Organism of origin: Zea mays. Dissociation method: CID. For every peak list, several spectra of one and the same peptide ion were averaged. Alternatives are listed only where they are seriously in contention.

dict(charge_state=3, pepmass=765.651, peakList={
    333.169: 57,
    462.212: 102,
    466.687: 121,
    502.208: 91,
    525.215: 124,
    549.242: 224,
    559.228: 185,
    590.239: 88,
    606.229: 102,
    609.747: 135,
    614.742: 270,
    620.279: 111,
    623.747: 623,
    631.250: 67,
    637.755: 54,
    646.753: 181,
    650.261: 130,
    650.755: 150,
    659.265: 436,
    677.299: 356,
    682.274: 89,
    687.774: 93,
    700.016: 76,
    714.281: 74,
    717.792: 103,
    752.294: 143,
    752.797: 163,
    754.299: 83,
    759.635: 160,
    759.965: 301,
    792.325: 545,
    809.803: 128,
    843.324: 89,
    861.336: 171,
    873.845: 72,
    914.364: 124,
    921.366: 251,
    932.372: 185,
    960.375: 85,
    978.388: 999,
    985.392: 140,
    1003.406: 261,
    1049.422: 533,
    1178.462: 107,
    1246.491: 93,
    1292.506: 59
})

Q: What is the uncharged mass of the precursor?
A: By the relation M = (m/z − 1.00728) × 3, M is 2293.931 Da.

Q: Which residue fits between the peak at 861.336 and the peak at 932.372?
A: The gap amounts to 71.036; the matching residue is alanine (A) at residue mass 71.037.

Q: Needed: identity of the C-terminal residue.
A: It is lysine (K).

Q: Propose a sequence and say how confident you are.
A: EEKEDTEAANEAGEDGASEEGK, probability 0.99

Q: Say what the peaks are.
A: [(333.169, "y3"), (462.212, "y4"), (466.687, "b8^2+"), (502.208, "b9^2+"), (525.215, "y11^2+"), (549.242, "y5"), (559.228, "b10^2+"), (614.742, "b11-18^2+"), (620.279, "y6"), (623.747, "b11^2+"), (631.250, "b5"), (637.755, "y13-18^2+"), (646.753, "y13^2+"), (650.261, "b12-18^2+"), (650.755, "b12-17^2+"), (659.265, "b12^2+"), (677.299, "y7"), (682.274, "y14^2+"), (687.774, "b13^2+"), (714.281, "b6-18"), (717.792, "y15^2+"), (752.294, "b14^2+"), (752.797, "b14^2+ M+1"), (759.635, "prec-18^3+"), (759.965, "prec-17^3+"), (792.325, "y8"), (809.803, "b15^2+"), (843.324, "b7-18"), (861.336, "b7"), (873.845, "b17^2+"), (914.364, "b8-18"), (921.366, "y9"), (932.372, "b8"), (960.375, "y10-18"), (978.388, "y10"), (985.392, "b9-18"), (1003.406, "b9"), (1049.422, "y11"), (1178.462, "y12"), (1246.491, "b11"), (1292.506, "y13")]

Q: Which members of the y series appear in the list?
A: y3, y4, y5, y6, y7, y8, y9, y10, y11, y12, y13, y14 and y15.

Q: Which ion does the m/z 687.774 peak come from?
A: m/z: 687.774 | Ion: b13^2+ | Description: the first 13 residues (EEKEDTEAANEAG), charge 2+

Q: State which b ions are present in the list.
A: b5, b7, b8, b9, b10, b11, b12, b13, b14, b15 and b17.

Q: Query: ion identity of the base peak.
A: At m/z 978.388: y10, corresponding to the last 10 residues (GEDGASEEGK), charge 1+.